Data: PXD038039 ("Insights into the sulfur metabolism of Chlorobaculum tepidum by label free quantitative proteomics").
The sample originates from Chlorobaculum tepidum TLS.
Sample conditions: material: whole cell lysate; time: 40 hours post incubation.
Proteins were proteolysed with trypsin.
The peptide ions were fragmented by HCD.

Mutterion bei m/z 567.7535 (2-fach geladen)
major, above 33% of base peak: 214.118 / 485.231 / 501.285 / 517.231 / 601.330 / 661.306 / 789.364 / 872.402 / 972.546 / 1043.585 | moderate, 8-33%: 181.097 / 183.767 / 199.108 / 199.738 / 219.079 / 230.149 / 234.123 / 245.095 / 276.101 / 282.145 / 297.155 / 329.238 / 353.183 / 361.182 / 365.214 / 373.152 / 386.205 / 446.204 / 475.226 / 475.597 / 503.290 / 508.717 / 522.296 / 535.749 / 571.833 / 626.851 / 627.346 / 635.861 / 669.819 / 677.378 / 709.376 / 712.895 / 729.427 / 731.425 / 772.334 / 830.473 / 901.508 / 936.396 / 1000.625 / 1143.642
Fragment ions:
m/z 181.10: b_2-H2O
m/z 199.11: b_2
m/z 282.15: b_3-CH4SO
m/z 361.18: y_3
m/z 373.15: internal-PM[+15.9949]Q
m/z 475.23: y_4
m/z 485.23: y_8-CH4SO++
m/z 508.72: y_8-NH3++
m/z 517.23: y_8++
m/z 661.31: y_5
m/z 772.33: y_6-NH3
m/z 789.36: y_6
m/z 872.40: y_7-CH4SO
m/z 936.40: y_7
Shortlist:
1. TPM[+15.9949]QWNADR (prob. 0.99)
Modified residues: oxidation on M3; Theoretical neutral mass: 1133.4924 Da; Mass error: +0.0 ppm; Intensity explained: 36%; Backbone bonds with an ion: 6 of 8; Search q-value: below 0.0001; From protein: Maltokinase (treS, Q8KAR7); Protein's organism: Chlorobaculum tepidum; Precursor neutral mass: 1133.492 Da; Stretches of unproven order: A7-R9
Further peaks fit a co-eluting peptide: AAAAM[+15.9949]QVAAATKPAQSAK (3+), giving b_3 214.12, y_6 601.33, y_7 729.43, y_8 830.47, y_9 901.51, y_10 972.55, y_11 1043.59